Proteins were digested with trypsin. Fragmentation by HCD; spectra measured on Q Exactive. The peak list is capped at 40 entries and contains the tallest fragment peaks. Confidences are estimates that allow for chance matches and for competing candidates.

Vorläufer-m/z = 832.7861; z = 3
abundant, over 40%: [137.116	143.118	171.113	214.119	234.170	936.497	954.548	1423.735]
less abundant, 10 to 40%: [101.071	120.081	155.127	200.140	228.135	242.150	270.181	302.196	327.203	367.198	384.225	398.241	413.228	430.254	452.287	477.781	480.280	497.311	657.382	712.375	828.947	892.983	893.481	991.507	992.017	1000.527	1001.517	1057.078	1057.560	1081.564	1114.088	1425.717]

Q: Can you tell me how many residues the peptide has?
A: The peptide is 23 residues long.

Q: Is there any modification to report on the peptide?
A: Yes, a heavy SILAC label on K11 and a heavy SILAC label on K23.

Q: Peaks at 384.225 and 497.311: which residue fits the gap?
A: Delta = 113.086; match: leucine or isoleucine (L/I) (residue mass 113.084).

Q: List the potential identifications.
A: GLVNLQSGAPK(+8)PEENPSLNIQFK(+8) (0.99)

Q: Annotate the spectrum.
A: 155.13 (y1); 302.20 (y2); 430.25 (y3); 657.38 (y5); 954.55 (y8); 477.78 (y8^2+); 1423.74 (y12); 712.38 (y12^2+); 828.95 (y14^2+); 892.98 (y16^2+); 936.50 (y17^2+); 1000.53 (y18^2+); 1057.08 (y19^2+); 1114.09 (y20^2+); 171.11 (b2); 270.18 (b3); 384.23 (b4); 497.31 (b5); 137.12 (y1-H2O); 413.23 (y3-NH3); 991.51 (y18-H2O^2+); 992.02 (y18-NH3^2+); 367.20 (b4-NH3); 480.28 (b5-NH3); 143.12 (a2); 200.14 (internal NL-CO); 214.12 (internal VN); 228.14 (internal NL); 234.17 (internal PK(+8)); 242.15 (internal LQ); 327.20 (internal LVN); 101.07 (immonium Q); 120.08 (immonium F); 893.48 (y16^2+ isotope)

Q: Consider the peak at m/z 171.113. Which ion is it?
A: mz=171.113; ion=b2; description=the first 2 residues (GL), charge 1+

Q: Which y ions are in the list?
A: y1, y2, y3, y5, y8, y12, y14, y16, y17, y18, y19 and y20.

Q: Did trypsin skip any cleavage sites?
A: None were missed.

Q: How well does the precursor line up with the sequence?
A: The calculated m/z comes out at 832.7858, for an error of +0.4 ppm.